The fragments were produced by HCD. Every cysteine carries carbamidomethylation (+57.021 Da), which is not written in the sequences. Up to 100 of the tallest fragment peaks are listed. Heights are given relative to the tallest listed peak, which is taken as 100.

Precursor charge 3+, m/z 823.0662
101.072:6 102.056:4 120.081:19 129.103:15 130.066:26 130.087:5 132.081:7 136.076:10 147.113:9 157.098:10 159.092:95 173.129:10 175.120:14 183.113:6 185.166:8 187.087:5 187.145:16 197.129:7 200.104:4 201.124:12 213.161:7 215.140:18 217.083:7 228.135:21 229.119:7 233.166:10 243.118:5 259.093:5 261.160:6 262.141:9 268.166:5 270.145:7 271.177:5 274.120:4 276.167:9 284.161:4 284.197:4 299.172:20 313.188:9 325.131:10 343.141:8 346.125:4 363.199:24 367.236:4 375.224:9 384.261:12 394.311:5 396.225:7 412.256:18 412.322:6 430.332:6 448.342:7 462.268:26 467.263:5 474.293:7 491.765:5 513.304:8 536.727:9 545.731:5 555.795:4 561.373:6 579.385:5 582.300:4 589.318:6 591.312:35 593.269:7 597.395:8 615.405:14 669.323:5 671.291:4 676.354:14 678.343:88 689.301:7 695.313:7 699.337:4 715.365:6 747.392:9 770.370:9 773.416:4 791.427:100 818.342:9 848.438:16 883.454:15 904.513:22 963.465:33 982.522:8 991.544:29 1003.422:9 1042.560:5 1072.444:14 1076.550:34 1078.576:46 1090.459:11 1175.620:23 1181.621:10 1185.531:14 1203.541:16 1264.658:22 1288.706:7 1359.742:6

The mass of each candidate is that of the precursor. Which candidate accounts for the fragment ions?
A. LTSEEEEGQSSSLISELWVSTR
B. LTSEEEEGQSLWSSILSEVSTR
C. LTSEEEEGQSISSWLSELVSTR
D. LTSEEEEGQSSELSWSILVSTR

LTSEEEEGQSLWSSILSEVSTR, option B.

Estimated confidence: almost certain
Fragment annotation:
101.072	imm. Q
102.056	imm. E
159.092	imm. W
173.129	int. SL-CO
175.120	y1
183.113	int. SL-H2O
187.145	a2
197.129	b2-H2O
201.124	int. SL
215.140	b2
217.083	int. SE
229.119	int. EV
259.093	int. EE
274.120	int. WS
276.167	y2
284.161	b3-H2O
346.125	int. SEE
363.199	y3
462.268	y4
591.312	y5
671.291	b6-H2O
678.343	y6
689.301	b6
773.416	y7-H2O
791.427	y7
818.342	b7
904.513	y8
991.544	y9
1003.422	b9
1072.444	b10-H2O
1078.576	y10
1090.459	b10
1185.531	b11-H2O
1203.541	b11
1264.658	y11
1359.742	y12-H2O